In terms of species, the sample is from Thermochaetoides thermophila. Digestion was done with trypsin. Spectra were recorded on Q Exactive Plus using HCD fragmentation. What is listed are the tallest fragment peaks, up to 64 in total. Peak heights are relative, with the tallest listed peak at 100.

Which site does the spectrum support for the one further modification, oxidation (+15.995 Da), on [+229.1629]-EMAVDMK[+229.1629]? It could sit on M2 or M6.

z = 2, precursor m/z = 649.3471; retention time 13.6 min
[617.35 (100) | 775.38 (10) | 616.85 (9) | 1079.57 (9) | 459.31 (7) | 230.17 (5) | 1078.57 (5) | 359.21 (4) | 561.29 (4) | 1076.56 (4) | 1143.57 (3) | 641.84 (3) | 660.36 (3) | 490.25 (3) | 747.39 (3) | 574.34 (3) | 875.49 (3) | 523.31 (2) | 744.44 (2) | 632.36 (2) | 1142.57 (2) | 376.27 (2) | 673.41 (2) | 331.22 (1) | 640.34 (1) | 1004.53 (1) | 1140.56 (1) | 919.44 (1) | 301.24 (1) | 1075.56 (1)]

It is M6, and not M2, that fits b3 at 561.29, b4 at 660.36 and b5 at 775.38. The modification is placed on M6, which gives [+229.1629]-EMAVDM[+15.9949]K[+229.1629].

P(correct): 99%
Interpreted peaks: y1 376.27 | y2 523.31 | b1 359.21 | b2 490.25 | b3 561.29 | b4 660.36 | b5 775.38 | y2-CH4SO 459.31 | y3-CH4SO 574.34 | y4-CH4SO 673.41 | y5-CH4SO 744.44 | y6-CH4SO 875.49 | a1 331.22 | a4 632.36 | a5 747.39 | precursor-CH4SO 2+ 617.35 | precursor-H2O 2+ 640.34 | tag ion 230.17